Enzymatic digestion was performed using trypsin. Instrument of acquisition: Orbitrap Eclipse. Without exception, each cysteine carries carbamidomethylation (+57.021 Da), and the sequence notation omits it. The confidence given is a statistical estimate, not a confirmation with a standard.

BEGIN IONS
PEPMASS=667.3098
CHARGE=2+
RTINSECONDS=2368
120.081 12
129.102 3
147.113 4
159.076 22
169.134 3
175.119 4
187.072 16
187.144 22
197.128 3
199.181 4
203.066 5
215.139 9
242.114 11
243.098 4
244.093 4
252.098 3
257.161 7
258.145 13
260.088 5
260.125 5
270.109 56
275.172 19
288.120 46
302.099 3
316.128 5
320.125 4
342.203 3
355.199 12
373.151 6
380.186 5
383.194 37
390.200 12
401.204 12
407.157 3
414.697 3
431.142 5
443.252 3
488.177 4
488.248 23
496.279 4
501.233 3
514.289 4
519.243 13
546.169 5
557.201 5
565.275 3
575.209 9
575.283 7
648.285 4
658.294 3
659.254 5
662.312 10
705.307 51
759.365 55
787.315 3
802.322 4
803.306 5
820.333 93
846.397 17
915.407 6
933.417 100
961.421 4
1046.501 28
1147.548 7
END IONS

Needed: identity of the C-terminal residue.
Lysine (K)

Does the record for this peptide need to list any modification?
Negative.

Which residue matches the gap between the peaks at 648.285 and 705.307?
A gap of 57.022 fits glycine (G), residue mass 57.021.

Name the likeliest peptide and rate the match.
DATLLDGEEDQK
Match probability: 99%

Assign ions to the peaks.
y1-H2O 129.10; y1 147.11; a2 159.08; b2 187.07; int TL-CO 187.14; int TL-H2O 197.13; int TL 215.14; int DQ 244.09; y2-H2O 257.16; y2-NH3 258.15; a3 260.13; b3-H2O 270.11; y2 275.17; b3 288.12; int DGE 302.10; int LLD 342.20; b4-H2O 383.19; y3 390.20; b4 401.20; int DGEE 431.14; int TLLD 443.25; b5-H2O 496.28; y4-H2O 501.23; b5 514.29; y4 519.24; y10-H2O^2 565.28; y5 648.29; y6 705.31; y7-H2O 802.32; y7-NH3 803.31; y7 820.33; y8-H2O 915.41; y8 933.42; y9 1046.50; y10 1147.55